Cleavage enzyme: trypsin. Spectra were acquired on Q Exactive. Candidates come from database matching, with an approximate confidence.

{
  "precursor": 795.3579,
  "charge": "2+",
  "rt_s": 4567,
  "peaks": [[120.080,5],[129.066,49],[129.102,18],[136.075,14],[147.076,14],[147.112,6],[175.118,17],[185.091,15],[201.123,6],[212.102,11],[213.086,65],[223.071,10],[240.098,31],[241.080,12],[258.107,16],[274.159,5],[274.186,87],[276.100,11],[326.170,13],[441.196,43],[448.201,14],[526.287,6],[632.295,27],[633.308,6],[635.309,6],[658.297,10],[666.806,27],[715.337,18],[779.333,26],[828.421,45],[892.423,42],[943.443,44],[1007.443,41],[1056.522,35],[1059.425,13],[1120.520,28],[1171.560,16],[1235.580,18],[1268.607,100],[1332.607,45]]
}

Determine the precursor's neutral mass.
1588.701 Da; that is (m/z − 1.00728) times 2.

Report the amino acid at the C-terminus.
That is arginine (R).

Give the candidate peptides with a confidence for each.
{"EQPDLDLM[+15.9949]NEDVR": "99%"}

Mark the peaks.
- 175.118: y1
- 185.091: internal PD-CO
- 213.086: internal PD
- 240.098: b2-H2O
- 241.080: b2-NH3
- 258.107: b2
- 274.186: y2
- 326.170: internal PDL
- 441.196: internal PDLD
- 632.295: y5
- 658.297: y11-NH3(2+)
- 666.806: y11(2+)
- 715.337: y6-CH4SO
- 779.333: y6
- 828.421: y7-CH4SO
- 892.423: y7
- 943.443: y8-CH4SO
- 1007.443: y8
- 1056.522: y9-CH4SO
- 1120.520: y9
- 1171.560: y10-CH4SO
- 1268.607: y11-CH4SO
- 1332.607: y11

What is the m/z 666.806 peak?
m/z 666.806 is due to y11(2+), that is, the last 11 residues (PDLDLMNEDVR), charge 2+.